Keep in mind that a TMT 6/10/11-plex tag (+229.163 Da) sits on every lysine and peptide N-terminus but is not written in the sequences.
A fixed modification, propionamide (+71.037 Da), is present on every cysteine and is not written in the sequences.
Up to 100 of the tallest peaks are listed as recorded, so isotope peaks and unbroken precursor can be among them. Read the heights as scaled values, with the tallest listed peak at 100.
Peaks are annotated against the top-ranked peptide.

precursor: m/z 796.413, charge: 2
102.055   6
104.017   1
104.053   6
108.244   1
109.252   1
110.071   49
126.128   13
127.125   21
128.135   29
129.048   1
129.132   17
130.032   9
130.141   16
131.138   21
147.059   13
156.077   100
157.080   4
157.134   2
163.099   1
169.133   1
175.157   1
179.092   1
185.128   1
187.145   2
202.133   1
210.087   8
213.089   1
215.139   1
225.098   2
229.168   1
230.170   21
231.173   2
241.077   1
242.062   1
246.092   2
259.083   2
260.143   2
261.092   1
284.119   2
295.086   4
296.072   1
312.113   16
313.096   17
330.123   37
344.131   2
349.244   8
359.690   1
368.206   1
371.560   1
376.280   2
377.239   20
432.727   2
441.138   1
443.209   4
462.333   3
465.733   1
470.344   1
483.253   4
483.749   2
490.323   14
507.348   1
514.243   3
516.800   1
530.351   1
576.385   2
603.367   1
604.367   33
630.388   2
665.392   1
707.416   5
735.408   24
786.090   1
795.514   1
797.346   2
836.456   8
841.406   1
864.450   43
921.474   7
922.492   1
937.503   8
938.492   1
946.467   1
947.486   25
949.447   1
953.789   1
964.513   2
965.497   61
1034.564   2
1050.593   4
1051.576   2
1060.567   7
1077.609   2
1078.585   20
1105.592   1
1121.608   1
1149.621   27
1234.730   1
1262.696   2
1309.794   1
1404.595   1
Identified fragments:
156.077	y1
965.497	b6
110.071	imm(H)
864.450	b5
330.123	y2
604.367	b3
128.135	tag reporter
1149.621	b8
947.486	b6-H2O
735.408	b4
127.125	tag reporter
131.138	tag reporter
230.170	intact tag
377.239	b1
1078.585	b7
129.132	tag reporter
130.141	tag reporter
312.113	y2-H2O
490.323	b2
126.128	tag reporter
937.503	a6
349.244	a1
836.456	a5
1060.567	b7-H2O
104.053	imm(M)
102.055	imm(E)
707.416	a4
1050.593	a7
443.209	y3
157.080	y1 13C
462.333	a2
514.243	y4
246.092	int. NM
187.145	int. TI-CO
1262.696	b9
157.134	int. IA-CO
231.173	intact tag 13C
261.092	int. ME
215.139	int. TI
185.128	int. IA
Possible identities:
1. FLNMETIALCH	near certain
Modified residues: only the fixed ones; Monoisotopic mass: 1590.8101 Da; Bond coverage: 10 of 10; Protein: Calcineurin B homologous protein 3 (Tesc, Q9JKL5); Protein positions: 204-214; Species: Mus musculus; Observed mass: 1590.811 Da; Order not shown by the fragments: none

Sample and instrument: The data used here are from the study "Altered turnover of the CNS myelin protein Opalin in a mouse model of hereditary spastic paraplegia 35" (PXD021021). Sample origin: Mus musculus. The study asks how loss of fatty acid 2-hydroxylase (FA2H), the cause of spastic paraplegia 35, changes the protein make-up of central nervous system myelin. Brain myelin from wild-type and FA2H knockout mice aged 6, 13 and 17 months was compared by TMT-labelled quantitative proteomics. Sample conditions: material: brain myelin; mixed conditions: wild type and FA2H knockout at 6, 13 and 17 months. Protease: trypsin. Instrument used: LTQ Orbitrap Velos. The peak lists were processed by MaxQuant, which moves fragments of known charge to their 1+ m/z.